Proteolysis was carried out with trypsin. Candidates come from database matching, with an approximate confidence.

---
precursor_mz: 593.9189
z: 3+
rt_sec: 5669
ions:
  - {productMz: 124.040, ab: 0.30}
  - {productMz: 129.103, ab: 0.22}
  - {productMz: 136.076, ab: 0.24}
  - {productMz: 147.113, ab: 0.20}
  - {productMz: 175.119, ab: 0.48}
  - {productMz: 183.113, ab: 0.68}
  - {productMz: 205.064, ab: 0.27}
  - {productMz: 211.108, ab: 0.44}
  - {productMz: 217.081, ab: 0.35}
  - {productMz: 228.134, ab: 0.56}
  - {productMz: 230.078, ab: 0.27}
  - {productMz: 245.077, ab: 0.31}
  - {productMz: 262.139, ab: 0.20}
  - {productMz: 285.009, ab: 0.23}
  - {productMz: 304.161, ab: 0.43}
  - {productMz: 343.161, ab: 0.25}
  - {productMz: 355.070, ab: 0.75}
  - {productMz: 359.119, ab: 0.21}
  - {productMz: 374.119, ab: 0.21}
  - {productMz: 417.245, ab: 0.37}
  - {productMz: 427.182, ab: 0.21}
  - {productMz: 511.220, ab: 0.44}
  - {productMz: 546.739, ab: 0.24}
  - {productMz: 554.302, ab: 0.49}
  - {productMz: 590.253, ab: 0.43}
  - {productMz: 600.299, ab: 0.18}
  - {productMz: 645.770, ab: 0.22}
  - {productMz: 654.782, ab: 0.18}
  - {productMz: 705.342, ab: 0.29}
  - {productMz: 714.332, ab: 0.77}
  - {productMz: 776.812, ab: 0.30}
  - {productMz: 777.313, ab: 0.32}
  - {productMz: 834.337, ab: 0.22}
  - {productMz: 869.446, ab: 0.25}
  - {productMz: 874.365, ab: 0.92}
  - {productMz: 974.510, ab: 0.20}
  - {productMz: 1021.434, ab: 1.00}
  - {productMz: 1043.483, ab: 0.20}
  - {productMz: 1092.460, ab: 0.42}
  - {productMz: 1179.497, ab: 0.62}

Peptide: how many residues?
Residues: 14.

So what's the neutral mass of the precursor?
M = (m/z − 1.00728) × 3 = 1778.735 Da.

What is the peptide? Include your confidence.
LNDEESAFC(cam)C(cam)HLER
Assignment confidence: 0.99

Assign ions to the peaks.
y_1 at 175.119, b_2-NH3 at 211.108, internal ES at 217.081, b_2 at 228.134, internal ND at 230.078, internal DE at 245.077, y_2 at 304.161, b_3 at 343.161, internal NDE at 359.119, internal DEE at 374.119, y_3 at 417.245, y_7++ at 511.220, y_8++ at 546.739, y_4 at 554.302, y_9++ at 590.253, y_10-H2O++ at 645.770, y_10++ at 654.782, y_5 at 714.332, y_12++ at 776.812, y_12++ 13C at 777.313, y_6 at 874.365, y_7 at 1021.434, y_8 at 1092.460, y_9 at 1179.497

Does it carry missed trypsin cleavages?
None present.

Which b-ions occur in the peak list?
b2 and b3.